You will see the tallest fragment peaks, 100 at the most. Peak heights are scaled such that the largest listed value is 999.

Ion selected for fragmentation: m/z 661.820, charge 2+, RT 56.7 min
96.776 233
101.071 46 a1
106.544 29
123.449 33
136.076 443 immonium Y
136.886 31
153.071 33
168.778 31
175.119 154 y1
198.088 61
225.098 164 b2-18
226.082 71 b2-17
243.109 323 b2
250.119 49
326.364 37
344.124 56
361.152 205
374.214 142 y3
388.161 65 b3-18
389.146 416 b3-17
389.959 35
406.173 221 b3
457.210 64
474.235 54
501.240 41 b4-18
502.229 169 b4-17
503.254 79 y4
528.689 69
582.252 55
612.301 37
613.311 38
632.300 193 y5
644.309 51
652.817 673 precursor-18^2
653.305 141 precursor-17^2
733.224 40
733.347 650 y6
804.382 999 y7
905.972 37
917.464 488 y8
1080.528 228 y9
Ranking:
#1 QNYLATEEAQR (confidence 99%)
Mods: none; Formula: C55H87N17O21; Matched intensity: 82%; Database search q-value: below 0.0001; Protein's organism: Escherichia coli; Residues the ladder does not order: Q1-N2, A9-Q10

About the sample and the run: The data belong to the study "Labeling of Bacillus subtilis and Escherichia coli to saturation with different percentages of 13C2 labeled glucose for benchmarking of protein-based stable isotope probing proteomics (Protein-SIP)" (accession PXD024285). The study's record names Escherichia coli and Bacillus subtilis subsp. subtilis 6051-HGW. Experimental condition: strain: K12; material: cells; medium: M9 minimal medium with glucose; treatment: glucose-2-13C labeling; dose: 0% 13C2 glucose (natural abundance). Proteolysis: trypsin. Precursors were fragmented using HCD; instrument: Q Exactive Plus.